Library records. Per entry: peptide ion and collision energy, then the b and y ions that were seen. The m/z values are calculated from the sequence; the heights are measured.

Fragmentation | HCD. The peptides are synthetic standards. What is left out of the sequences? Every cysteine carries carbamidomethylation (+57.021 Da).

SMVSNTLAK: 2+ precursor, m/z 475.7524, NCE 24
147.113 (3) "y1+"
218.150 (3) "y2+"
219.080 (43) "b2+"
318.148 (7) "b3+"
331.234 (1) "y3+"
366.716 (7) "y7++"
405.180 (1) "b4+"
432.236 (4) "y8++"
546.325 (5) "y5+"
633.357 (54) "y6+"
732.425 (100) "y7+"
863.466 (1) "y8+"

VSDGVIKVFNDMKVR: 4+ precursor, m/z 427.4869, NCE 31
175.119 (50) "y1+"
187.108 (10) "b2+"
201.645 (2) "y3++"
267.165 (58) "y4++"
274.187 (26) "y2+"
302.135 (1) "b3+"
324.679 (7) "y5++"
359.156 (23) "b4+"
379.546 (3) "y9+++"
381.700 (9) "y6++"
399.740 (100) "b8++"
402.282 (49) "y3+"
417.241 (10) "y10+++"
450.264 (5) "y11+++"
455.234 (21) "y7++"
458.225 (2) "b5+"
469.271 (38) "y12+++"
504.768 (31) "y8++"
507.613 (27) "y13+++"
533.323 (27) "y4+"
536.624 (53) "y14+++"
568.816 (74) "y9++"
625.358 (61) "y10++"
648.350 (16) "y5+"
674.892 (6) "y11++"
699.404 (7) "b7+"
703.403 (53) "y12++"
760.916 (13) "y13++"
762.393 (20) "y6+"
798.472 (7) "b8+"
909.461 (33) "y7+"
1008.530 (30) "y8+"
1136.625 (8) "y9+"
1249.708 (1) "y10+"

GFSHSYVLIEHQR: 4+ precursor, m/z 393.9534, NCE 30
175.119 (22) "y1+"
205.097 (8) "b2+"
220.622 (20) "y3++"
285.143 (6) "y4++"
303.178 (27) "y2+"
341.685 (21) "y5++"
398.227 (25) "y6++"
427.895 (14) "y10+++"
440.236 (62) "y3+"
447.761 (9) "y7++"
456.905 (15) "y11+++"
529.293 (2) "y8++"
569.279 (100) "y4+"
572.809 (13) "y9++"
641.339 (2) "y10++"
679.283 (2) "b6+"
682.363 (62) "y5+"
795.447 (33) "y6+"
894.516 (11) "y7+"